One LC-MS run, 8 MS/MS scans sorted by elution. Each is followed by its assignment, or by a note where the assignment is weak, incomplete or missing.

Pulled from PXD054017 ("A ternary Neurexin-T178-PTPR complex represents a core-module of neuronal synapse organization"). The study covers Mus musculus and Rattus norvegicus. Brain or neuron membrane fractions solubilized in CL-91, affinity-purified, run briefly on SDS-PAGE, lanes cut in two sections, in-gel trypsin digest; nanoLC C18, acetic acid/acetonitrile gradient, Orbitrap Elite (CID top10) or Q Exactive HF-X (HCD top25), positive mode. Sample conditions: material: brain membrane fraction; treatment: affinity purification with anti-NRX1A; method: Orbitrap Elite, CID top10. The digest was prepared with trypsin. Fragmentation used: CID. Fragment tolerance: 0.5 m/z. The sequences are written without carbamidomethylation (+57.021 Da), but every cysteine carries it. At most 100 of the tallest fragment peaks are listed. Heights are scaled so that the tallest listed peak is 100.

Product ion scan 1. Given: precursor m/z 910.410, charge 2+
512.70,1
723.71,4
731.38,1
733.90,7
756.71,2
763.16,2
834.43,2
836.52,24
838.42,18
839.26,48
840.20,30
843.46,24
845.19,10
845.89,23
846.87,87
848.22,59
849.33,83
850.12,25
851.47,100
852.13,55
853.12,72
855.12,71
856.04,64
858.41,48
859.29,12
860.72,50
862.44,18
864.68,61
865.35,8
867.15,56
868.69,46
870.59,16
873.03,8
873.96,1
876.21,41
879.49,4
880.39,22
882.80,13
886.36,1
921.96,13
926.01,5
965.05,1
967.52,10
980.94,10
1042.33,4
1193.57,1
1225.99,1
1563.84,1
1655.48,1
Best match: no peptide assigned
Neutral mass: 1818.805 Da

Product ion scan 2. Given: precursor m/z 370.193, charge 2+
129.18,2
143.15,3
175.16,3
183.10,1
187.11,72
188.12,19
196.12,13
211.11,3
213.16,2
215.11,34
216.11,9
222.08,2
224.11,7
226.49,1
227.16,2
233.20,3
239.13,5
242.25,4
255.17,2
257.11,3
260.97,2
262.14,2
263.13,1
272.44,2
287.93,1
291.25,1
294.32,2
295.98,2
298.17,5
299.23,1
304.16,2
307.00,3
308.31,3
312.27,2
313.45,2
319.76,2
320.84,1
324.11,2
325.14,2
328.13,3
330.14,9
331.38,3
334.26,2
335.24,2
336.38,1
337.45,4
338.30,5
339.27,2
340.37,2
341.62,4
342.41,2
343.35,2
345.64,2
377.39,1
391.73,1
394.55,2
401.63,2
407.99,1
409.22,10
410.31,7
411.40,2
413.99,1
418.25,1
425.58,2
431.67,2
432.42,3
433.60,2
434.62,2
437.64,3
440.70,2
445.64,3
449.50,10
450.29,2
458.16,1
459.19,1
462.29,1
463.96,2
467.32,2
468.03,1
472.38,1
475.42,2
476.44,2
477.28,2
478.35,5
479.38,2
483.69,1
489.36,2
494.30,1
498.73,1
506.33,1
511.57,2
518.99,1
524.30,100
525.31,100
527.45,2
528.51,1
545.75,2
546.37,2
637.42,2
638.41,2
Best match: unidentified
Neutral mass: 738.371 Da

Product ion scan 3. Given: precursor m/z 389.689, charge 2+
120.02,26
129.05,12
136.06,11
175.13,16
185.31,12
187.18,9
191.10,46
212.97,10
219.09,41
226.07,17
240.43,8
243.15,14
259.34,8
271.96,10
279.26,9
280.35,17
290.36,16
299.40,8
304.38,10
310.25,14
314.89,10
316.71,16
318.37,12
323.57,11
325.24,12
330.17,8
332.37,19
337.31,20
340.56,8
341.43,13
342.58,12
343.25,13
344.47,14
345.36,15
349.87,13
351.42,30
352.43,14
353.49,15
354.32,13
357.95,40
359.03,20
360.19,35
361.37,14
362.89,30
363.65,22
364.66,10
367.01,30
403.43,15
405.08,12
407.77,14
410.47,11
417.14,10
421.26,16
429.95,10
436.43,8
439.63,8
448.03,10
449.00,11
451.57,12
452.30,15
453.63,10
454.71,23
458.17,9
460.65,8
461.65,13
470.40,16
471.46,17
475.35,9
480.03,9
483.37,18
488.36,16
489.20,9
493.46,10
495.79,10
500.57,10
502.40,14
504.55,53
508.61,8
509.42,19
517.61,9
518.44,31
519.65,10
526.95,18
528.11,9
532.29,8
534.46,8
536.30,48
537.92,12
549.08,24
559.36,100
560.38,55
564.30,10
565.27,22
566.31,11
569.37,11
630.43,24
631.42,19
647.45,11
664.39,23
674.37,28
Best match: not identified
Neutral mass: 777.363 Da

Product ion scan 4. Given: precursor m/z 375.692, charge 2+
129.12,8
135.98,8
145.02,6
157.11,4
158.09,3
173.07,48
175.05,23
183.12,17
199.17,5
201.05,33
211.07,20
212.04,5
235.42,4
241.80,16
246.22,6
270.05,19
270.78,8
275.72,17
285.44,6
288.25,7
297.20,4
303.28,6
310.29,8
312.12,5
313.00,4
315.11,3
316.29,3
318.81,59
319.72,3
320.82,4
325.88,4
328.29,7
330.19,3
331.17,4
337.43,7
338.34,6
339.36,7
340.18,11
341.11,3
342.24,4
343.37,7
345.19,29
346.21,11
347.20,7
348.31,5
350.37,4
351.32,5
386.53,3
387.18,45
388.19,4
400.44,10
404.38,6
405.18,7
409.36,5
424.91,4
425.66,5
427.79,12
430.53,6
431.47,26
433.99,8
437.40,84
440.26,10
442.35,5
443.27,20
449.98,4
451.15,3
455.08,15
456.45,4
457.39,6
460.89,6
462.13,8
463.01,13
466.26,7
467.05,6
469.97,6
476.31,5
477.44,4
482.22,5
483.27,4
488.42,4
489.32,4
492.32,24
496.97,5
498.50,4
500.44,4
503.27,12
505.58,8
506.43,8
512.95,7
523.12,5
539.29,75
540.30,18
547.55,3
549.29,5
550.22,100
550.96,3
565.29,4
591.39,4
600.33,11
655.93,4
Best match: unidentified
Neutral mass: 749.369 Da

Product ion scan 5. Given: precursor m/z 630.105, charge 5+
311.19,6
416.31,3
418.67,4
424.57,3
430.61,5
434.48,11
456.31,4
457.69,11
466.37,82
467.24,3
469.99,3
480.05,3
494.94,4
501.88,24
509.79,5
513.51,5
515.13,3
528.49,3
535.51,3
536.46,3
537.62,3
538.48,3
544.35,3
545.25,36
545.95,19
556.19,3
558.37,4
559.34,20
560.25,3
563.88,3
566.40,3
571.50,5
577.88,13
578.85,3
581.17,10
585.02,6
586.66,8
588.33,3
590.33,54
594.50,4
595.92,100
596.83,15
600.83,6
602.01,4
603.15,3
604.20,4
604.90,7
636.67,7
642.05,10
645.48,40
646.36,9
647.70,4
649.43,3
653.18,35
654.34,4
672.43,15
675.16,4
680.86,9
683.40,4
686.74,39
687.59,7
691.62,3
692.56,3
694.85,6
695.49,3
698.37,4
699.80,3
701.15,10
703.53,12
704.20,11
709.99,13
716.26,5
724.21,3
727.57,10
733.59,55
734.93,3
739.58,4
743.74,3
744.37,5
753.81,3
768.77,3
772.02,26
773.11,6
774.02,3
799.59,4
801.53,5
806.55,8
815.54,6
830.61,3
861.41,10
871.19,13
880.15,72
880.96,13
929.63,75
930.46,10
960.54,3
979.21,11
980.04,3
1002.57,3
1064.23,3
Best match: HQETYGSTQHLPYSEVVTSAPGTM[+15.9949]TRPR
Probability correct: 85%
Runners-up: something unlisted 15%
Cleavages seen: 8 of 27 | Neutral mass: 3145.489 Da
Assigned peaks: 466.37 y8++; 501.88 y9++; 545.25 y10++; 590.33 y16+++; 595.92 y11++; 645.48 y12++; 653.18 b17+++; 686.74 b18+++; 716.26 b6+; 772.02 b13++ or b21+++; 806.55 b14-H2O++; 880.15 b15++; 929.63 b16++; 979.21 b17++; 1002.57 y9+

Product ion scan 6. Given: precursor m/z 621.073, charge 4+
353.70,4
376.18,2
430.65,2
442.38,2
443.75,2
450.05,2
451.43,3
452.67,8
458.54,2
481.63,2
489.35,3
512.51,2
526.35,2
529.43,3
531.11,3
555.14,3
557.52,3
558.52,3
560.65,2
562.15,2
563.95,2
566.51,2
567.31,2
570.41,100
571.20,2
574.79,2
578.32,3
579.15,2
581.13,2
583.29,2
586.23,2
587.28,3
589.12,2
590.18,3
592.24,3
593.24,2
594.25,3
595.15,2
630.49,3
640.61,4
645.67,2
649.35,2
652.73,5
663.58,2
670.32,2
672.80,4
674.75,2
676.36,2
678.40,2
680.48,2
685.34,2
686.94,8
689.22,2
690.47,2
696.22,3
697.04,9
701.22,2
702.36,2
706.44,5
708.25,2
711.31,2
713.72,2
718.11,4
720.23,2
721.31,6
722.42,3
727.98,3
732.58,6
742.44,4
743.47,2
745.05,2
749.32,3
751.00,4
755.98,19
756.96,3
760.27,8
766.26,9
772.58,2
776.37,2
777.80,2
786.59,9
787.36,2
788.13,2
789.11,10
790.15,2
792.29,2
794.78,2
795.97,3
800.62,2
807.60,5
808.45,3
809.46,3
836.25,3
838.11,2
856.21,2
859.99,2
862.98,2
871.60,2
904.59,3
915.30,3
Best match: unidentified
Neutral mass: 2480.263 Da

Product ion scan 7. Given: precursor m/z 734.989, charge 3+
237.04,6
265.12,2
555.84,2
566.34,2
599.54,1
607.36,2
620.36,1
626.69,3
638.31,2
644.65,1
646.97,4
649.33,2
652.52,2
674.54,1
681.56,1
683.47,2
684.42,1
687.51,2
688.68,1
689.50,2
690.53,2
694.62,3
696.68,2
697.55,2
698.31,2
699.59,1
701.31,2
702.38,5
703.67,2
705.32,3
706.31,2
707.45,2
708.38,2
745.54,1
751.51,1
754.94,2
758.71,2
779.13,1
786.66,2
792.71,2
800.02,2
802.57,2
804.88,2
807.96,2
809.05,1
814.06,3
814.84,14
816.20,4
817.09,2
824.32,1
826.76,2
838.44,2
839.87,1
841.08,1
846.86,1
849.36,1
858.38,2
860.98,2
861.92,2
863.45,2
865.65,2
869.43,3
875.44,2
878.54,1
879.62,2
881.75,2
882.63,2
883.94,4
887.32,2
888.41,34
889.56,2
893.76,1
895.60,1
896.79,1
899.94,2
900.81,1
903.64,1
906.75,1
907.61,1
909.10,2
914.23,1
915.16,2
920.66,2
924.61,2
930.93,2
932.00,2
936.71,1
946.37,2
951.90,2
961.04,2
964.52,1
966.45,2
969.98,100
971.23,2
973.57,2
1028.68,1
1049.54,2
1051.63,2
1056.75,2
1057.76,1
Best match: TYYFCTDTGKEMELWMK
Probability correct: 99%
Cleavages seen: 5 of 16 | Neutral mass: 2201.945 Da
Assigned peaks: 237.04 a2+; 265.12 b2+; 814.06 b13++; 814.84 y13++; 888.41 y14++; 969.98 y15++; 1051.63 y16++

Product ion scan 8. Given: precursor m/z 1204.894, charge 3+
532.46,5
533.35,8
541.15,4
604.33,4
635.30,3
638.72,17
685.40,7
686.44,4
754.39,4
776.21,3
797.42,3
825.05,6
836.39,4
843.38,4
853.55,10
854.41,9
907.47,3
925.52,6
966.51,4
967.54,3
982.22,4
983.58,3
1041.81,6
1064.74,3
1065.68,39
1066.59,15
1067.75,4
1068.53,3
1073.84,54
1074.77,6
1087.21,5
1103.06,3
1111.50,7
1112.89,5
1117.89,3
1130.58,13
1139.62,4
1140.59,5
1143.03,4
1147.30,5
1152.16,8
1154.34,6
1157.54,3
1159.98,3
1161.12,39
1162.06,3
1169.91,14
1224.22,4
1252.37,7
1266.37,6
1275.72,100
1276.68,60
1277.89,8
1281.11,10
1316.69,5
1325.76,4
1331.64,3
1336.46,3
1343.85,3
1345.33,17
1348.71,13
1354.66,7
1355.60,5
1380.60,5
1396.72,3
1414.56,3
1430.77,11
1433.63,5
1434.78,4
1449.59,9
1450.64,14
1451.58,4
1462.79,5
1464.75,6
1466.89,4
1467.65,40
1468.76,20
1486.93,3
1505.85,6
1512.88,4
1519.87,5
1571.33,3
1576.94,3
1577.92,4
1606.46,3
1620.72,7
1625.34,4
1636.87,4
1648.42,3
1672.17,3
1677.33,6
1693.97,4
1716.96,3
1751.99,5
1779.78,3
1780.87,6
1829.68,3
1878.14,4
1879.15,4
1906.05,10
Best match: SQAWMSYAGENELPSQWADSVPLPGYIEAYPR
Probability correct: 90%
Cleavages seen: 11 of 31 | Neutral mass: 3611.660 Da
Assigned peaks: 533.35 y9++; 604.33 b5+; 635.30 y5+; 638.72 y11++; 836.39 b7-H2O+; 925.52 b8+; 983.58 b17++; 1065.68 y9+; 1066.59 y9+ iso1; 1073.84 y19++; 1111.50 b10+; 1169.91 b21++; 1275.72 y11+; 1276.68 y11+ iso1; 1354.66 b12+; 1355.60 b12+ iso1; 1449.59 b13-H2O+; 1450.64 b13-NH3+; 1451.58 b13-NH3+ iso1; 1467.65 b13+; 1468.76 b13+ iso1; 1576.94 y14+; 1779.78 b16+